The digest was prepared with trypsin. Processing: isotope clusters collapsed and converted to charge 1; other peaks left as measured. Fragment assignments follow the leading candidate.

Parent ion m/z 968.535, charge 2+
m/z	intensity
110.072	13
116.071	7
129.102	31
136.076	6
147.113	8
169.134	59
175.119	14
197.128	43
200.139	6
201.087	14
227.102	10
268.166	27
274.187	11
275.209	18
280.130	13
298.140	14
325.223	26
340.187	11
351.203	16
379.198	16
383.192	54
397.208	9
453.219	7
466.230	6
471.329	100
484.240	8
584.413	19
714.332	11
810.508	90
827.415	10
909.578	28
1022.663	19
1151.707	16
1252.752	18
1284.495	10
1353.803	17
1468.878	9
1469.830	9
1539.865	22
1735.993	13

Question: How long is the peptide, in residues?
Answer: Length: 18 residues.

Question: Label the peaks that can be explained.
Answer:
ion	m/z
y(1) +K	147.113
y(2) +K	275.209
y(4) +PV	471.329
y(5) +I	584.413
y(7) +PE	810.508
y(8) +V	909.578
y(9) +I	1022.663
y(10) +E	1151.707
y(11) +T	1252.752
y(12) +T	1353.803
y(14) +AD	1539.865
y(16) +PV	1735.993
b(2) +EA	201.087
b(3) +P	298.140
b(4) +V	397.208
y(1)-H2O	129.102
b(3)-H2O	280.130
b(4)-H2O	379.198
internal PV-CO	169.134
internal PV	197.128
internal PE	227.102
internal APV	268.166
internal PVK	325.223
internal PEI	340.187
internal PVAD	383.192
internal PVADT	484.240

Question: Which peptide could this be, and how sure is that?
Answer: EAPVADTTEIVPEIPVKK (very high, 99%)

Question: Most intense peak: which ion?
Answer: The peak at m/z 471.329 is y(4): the last 4 residues (PVKK), charge 1+.

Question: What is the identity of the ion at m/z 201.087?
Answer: That's b(2) at m/z 201.087, in other words the first 2 residues (EA), charge 1+.

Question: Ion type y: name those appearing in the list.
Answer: y1, y2, y4, y5, y7, y8, y9, y10, y11, y12, y14 and y16.